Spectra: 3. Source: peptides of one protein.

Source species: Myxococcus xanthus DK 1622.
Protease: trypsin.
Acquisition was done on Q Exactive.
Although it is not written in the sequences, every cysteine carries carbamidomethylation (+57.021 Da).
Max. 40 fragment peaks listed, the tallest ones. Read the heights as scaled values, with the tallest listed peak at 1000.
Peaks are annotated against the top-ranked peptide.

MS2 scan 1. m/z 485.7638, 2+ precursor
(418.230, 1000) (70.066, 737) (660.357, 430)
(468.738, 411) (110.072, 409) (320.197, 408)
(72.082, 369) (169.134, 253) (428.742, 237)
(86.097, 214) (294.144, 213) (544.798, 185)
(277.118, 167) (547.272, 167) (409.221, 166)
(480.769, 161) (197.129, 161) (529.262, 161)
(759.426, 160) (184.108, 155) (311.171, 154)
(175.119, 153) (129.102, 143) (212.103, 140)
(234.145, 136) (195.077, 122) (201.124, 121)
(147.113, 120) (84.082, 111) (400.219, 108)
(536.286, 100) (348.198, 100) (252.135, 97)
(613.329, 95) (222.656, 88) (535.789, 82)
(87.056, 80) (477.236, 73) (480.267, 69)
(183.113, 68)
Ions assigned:
147.113  y1
234.145  y2
418.230  y4
547.272  y5
660.357  y6
759.426  y7
428.742  y8++
212.103  b2
311.171  b3
129.102  y1-H2O
400.219  y4-H2O
529.262  y5-H2O
195.077  b2-NH3
294.144  b3-NH3
87.056  a1
184.108  a2
169.134  internal-PV-CO
197.129  internal-PV
70.066  imm P
72.082  imm V
84.082  imm K-NH3
86.097  imm L/I
Candidates, best first: {"NPVLEPSSK": "99%"}

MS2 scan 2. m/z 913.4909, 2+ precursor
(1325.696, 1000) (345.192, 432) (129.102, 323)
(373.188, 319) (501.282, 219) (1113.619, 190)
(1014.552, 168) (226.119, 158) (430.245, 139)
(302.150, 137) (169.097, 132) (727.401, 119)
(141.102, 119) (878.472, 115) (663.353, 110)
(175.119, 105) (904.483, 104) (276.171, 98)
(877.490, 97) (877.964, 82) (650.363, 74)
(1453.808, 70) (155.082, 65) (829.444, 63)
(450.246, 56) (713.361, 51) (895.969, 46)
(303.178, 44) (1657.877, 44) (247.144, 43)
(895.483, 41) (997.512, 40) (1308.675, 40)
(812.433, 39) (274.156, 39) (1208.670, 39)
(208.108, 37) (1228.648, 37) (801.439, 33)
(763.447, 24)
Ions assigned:
175.119  y1
303.178  y3
450.246  y4
650.363  y6
763.447  y7
877.490  y8
1014.552  y9
1113.619  y10
1228.648  y11
1325.696  y12
663.353  y12++
727.401  y13++
1657.877  y15
829.444  y15++
877.964  y16++
169.097  b2
226.119  b3
373.188  b4
501.282  b5
713.361  b7
812.433  b8
430.245  y8-H2O++
1308.675  y12-NH3
208.108  b3-H2O
141.102  a2
345.192  a4
904.483  precursor-H2O++
155.082  internal-PG
247.144  internal-VF
276.171  internal-FK
302.150  internal-PGF
878.472  y16++ isotope
Candidates, best first: {"APGFKPDVHNITVFAGR": "99%"}

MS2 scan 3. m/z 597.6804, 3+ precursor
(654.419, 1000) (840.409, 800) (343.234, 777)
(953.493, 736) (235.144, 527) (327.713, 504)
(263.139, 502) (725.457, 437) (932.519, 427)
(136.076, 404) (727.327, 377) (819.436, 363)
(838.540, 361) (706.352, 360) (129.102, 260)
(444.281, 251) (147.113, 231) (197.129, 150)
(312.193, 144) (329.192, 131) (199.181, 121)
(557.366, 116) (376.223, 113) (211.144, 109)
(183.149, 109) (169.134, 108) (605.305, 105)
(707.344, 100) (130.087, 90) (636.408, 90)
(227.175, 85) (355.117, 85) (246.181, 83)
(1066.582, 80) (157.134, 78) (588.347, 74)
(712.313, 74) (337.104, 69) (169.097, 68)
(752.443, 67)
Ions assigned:
147.113  y1
246.181  y2
343.234  y3
444.281  y4
557.366  y5
654.419  y6
327.713  y6++
725.457  y7
838.540  y8
727.327  b7
840.409  b8
953.493  b9
1066.582  b10
129.102  y1-H2O
130.087  y1-NH3
636.408  y6-H2O
169.097  internal-PA
169.134  internal-PV-CO
183.149  internal-PL-CO
197.129  internal-PV
199.181  internal-LL-CO
211.144  internal-PL
227.175  internal-LL
312.193  internal-PLT
Candidates, best first: {"KPAAEDDLLLAPLTPVK": "99%"}
Probably mixed in: VYLLTFEGPR, charge 2, m/z 597.83; its peaks: b2 263.139, y3 329.192, b3 376.223, y5 605.305, y6 706.352, y7 819.436, y8 932.519

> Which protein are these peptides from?
PEGA domain-containing protein (MXAN_5738, Q1D0E8).

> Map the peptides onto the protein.
KPAAEDDLLLAPLTPVK (65-81), APGFKPDVHNITVFAGR (197-213), NPVLEPSSK (237-245).

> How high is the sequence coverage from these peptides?
A total of 43 of 345 residues (12%).